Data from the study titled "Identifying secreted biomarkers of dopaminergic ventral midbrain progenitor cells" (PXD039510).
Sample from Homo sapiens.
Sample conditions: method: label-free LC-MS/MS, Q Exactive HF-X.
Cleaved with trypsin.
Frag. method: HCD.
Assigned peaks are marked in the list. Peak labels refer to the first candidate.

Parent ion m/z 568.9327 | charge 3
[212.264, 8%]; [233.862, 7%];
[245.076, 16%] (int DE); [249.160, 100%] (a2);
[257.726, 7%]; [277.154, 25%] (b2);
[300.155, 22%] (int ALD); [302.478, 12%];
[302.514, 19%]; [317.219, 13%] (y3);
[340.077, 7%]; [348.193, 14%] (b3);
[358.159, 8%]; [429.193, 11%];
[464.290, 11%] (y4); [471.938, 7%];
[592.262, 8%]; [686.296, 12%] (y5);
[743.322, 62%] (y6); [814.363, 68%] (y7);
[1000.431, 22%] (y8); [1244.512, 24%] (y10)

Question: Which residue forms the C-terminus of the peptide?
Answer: K = lysine.

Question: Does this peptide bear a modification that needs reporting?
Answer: Yes. What should be reported: cysteinylation on C10.

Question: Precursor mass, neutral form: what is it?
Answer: Neutral mass = 3 × (m/z − 1.00728) = 1703.776 Da.

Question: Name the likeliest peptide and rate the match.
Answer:
* YIALDEWAGC[Cysteinyl]FGIK 90%

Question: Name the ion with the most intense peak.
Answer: Peak at m/z 249.160, assigned a2: the first 2 residues (YI), charge 1+, minus CO.

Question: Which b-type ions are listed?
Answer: b2 and b3.

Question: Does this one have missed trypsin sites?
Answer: No missed cleavages.

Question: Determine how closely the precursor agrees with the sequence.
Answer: Theory gives m/z 568.9302; the error is then +4.4 ppm.